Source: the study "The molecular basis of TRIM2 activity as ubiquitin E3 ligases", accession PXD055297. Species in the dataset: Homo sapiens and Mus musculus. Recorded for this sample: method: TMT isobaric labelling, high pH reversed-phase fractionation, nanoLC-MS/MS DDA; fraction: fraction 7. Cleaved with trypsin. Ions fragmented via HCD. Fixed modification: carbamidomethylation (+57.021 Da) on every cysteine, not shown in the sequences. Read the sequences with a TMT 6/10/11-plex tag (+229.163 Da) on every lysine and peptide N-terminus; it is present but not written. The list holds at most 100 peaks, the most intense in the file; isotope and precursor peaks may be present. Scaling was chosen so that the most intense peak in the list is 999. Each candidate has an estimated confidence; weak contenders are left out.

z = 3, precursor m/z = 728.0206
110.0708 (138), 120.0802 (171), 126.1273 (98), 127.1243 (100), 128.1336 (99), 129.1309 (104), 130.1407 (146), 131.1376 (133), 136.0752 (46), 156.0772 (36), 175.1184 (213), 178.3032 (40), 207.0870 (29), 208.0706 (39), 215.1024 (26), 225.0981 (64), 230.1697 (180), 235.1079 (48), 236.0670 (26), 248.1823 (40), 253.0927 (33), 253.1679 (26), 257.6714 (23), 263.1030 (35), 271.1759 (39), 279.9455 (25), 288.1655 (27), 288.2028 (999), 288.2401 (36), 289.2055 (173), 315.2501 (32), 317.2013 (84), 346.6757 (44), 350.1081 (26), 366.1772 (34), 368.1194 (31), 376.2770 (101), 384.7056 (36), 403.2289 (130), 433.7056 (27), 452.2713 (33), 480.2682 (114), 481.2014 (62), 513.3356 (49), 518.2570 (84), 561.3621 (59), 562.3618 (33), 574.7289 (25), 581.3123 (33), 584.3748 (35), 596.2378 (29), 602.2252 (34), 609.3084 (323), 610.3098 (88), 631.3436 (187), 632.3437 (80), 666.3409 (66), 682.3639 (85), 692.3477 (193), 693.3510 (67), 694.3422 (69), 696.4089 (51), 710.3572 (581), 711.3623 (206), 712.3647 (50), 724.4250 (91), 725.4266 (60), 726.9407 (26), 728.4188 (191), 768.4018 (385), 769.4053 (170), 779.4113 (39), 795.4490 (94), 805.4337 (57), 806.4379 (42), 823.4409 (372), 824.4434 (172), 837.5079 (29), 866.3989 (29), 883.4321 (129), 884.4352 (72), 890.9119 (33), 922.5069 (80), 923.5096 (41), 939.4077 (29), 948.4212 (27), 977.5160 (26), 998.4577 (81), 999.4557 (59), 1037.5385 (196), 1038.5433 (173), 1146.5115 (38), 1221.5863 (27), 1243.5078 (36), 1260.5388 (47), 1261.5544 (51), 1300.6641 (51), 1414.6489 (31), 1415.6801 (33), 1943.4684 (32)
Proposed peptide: SYETLVDFDN[Deamidated]HLDDIR
How sure: firm, 99%
Theoretical neutral mass: 2181.0429 Da | Error: -1.3 ppm | Bond coverage: 15 of 15 | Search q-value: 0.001 | Neutral mass: 2181.040 Da
Fragment ions: {"110.07": "imm H", "120.08": "imm F", "126.13": "tag reporter", "127.12": "tag reporter", "128.13": "tag reporter", "129.13": "tag reporter", "130.14": "tag reporter", "131.14": "tag reporter", "136.08": "imm Y", "175.12": "y1+", "215.10": "int. VD", "225.10": "int. N[Deamidated]H-CO", "230.17": "whole tag", "235.11": "int. DF-CO", "253.09": "int. N[Deamidated]H", "263.10": "int. DF", "271.18": "y2-NH3+", "288.20": "y2+", "289.21": "y2+ iso1", "317.20": "b1+", "366.18": "int. N[Deamidated]HL", "368.12": "int. DN[Deamidated]H", "384.71": "y6++", "403.23": "y3+", "433.71": "y7-NH3++", "452.27": "a2+", "480.27": "b2+", "481.20": "int. DN[Deamidated]HL", "518.26": "y4+", "581.31": "a3+", "609.31": "b3+", "610.31": "b3+ iso1", "631.34": "y5+", "632.34": "y5+ iso1", "682.36": "a4+", "692.35": "b4-H2O+", "693.35": "b4-H2O+ iso1", "710.36": "b4+", "711.36": "b4+ iso1", "712.36": "b4+ iso2", "768.40": "y6+", "769.41": "y6+ iso1", "795.45": "a5+", "805.43": "b5-H2O+", "806.44": "b5-H2O+ iso1", "823.44": "b5+", "824.44": "b5+ iso1", "866.40": "y7-NH3+", "883.43": "y7+", "884.44": "y7+ iso1", "922.51": "b6+", "923.51": "b6+ iso1", "939.41": "b14-NH3++", "998.46": "y8+", "999.46": "y8+ iso1", "1037.54": "b7+", "1038.54": "b7+ iso1", "1243.51": "y10-NH3+", "1260.54": "y10+", "1414.65": "b10+"}